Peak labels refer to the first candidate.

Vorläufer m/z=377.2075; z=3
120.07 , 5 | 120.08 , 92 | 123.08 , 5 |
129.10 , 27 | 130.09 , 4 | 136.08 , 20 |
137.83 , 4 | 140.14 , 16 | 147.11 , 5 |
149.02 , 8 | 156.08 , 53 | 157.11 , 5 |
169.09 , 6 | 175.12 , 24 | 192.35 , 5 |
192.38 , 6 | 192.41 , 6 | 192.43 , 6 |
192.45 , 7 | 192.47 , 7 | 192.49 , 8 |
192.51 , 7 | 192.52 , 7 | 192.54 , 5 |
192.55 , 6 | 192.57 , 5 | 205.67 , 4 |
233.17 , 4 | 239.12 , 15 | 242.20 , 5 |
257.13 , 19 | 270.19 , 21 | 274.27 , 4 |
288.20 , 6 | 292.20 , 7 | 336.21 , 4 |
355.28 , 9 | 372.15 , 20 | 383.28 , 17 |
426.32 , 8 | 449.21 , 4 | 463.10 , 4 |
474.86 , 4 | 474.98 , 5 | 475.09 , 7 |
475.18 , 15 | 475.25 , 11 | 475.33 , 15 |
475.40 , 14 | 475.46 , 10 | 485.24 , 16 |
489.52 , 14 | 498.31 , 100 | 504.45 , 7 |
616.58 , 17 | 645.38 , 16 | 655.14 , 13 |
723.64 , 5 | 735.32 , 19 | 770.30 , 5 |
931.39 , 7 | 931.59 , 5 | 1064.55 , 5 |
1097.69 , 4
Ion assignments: y1 (156.08), y2 (257.13), y3 (372.15), y4 (485.24), b2 (270.19), b3 (383.28), b4 (498.31), b5 (645.38), y2-H2O (239.12), a2 (242.20), a3 (355.28), imm F (120.08)
Candidates:
* RLLDFLDTH (very strong)
Molecular formula: C51H80N14O15; Calculated monoisotopic mass: 1128.5928 Da; Explained intensity: 47%; Backbone bonds with an ion: 7 of 8; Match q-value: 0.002; Protein: Structure-specific endonuclease subunit SLX4 (SLX4, Q8IY92); Position in protein: 1796-1804; Measured neutral mass: 1128.601 Da; Cleavage: one end was not made by the enzyme; Order taken from the database: R1-L2

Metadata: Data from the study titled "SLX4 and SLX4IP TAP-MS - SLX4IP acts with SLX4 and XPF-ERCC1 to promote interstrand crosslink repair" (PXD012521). The sample analysed here came from Homo sapiens. Recorded for this sample: strain: HEK293T; material: cells; treatment: untreated; extract: tandem affinity purification (streptavidin and S-protein beads). The digesting enzyme was trypsin. For these measurements the instrument was Q Exactive and fragmentation was done by HCD.